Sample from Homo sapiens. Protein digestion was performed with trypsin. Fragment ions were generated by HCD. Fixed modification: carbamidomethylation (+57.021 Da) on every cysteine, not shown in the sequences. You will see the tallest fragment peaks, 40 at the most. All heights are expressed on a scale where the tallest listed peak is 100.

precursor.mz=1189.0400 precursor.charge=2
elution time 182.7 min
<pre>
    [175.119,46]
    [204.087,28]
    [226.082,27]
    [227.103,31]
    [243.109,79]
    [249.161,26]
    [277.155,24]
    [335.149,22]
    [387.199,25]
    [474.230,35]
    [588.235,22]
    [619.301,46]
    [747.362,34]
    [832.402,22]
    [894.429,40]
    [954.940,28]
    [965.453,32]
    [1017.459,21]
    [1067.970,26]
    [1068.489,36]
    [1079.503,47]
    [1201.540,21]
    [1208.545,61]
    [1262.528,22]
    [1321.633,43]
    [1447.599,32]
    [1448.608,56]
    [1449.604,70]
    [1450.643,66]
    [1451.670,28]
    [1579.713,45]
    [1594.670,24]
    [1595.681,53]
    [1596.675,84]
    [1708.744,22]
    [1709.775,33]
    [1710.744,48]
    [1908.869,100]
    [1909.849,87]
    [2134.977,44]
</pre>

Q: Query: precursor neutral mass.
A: The m/z less the proton mass (1.00728), all multiplied by 2, is 2376.065 Da.

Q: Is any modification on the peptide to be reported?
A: Modifications to report: none.

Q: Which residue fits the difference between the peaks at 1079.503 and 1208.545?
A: Observed 129.042, residue mass 129.043, matched to glutamate (E).

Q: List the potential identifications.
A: NQPEPTMEEIENAFQGNLCR 0.99

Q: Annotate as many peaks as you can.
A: 175.12 -> y1, 335.15 -> y2, 619.30 -> y5, 747.36 -> y6, 894.43 -> y7, 965.45 -> y8, 1079.50 -> y9, 1208.55 -> y10, 1321.63 -> y11, 1579.71 -> y13, 1710.74 -> y14, 1908.87 -> y16, 954.94 -> y16++, 2134.98 -> y18, 1067.97 -> y18++, 243.11 -> b2, 226.08 -> b2-NH3, 227.10 -> int. PE, 588.24 -> int. PTMEE

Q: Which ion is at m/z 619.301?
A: The peak at m/z 619.301 is the ion y5, which here means the last 5 residues (GNLCR), charge 1+.

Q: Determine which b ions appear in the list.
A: b2.

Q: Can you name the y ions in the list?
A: y1, y2, y5, y6, y7, y8, y9, y10, y11, y13, y14, y16 and y18.

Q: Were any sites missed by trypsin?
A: Count: 0.